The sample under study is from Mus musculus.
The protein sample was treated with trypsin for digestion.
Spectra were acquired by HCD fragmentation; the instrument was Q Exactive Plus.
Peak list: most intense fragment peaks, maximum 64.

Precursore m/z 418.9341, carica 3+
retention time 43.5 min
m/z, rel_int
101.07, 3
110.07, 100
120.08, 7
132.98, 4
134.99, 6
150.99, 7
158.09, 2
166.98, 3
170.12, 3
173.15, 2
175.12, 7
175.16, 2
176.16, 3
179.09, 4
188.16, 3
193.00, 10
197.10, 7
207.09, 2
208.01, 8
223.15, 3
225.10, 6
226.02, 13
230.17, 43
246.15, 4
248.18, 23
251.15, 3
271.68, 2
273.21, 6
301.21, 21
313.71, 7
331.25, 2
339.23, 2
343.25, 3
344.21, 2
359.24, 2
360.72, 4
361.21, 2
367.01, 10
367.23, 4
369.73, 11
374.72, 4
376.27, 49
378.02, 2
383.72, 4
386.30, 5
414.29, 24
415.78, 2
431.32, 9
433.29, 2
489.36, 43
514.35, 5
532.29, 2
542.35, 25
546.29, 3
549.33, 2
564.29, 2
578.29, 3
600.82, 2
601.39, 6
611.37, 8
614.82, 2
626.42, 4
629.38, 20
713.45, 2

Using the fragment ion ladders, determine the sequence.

The neutral mass calculated from the precursor m/z 418.9341 and charge 3+ is 1253.780 Da.

y ladder, starting at 19.018 for water plus a proton, read from the C-terminus:
y1 376.27: +357.25 = K(+229.16)
y2 489.36: +113.09 = L/I
y3 626.42: +137.06 = H
y4 713.45: +87.03 = S
From the last y ion to the intact peptide (MH+): 541.34 = an unread stretch

Start at 1.007 (a proton) and follow the b series from the N-terminus:
b1 301.21: +300.20 = A with the terminal +229.16
b2 414.29: +113.08 = L/I
b3 542.35: +128.06 = Q
b4 629.38: +87.03 = S
Gap from the last b ion to MH+ - H2O: 607.40 = an unread stretch

Peptide matched to the spectrum: (tmt)-ALQSHLK(tmt), computed mass 1253.786 Da. The steps do not tell L from I, so the letters chosen there are not shown by the ladders.

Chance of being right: 99%
Explained peaks:
- 110.07: H immonium
- 376.27: y1
- 489.36: y2
- 230.17: whole tag
- 542.35: b3
- 414.29: b2
- 301.21: b1
- 629.38: b4
- 611.37: b4-H2O
- 197.10: SH-CO internal
- 313.71: y3(2+)
- 601.39: a4
- 273.21: a1
- 225.10: SH internal
- 514.35: a3
- 386.30: a2
- 626.42: y3
- 374.72: b5-H2O(2+)
- 383.72: b5(2+)
- 223.15: HL-CO internal
- 251.15: HL internal
- 101.07: Q immonium
- 713.45: y4
- 207.09: SH-H2O internal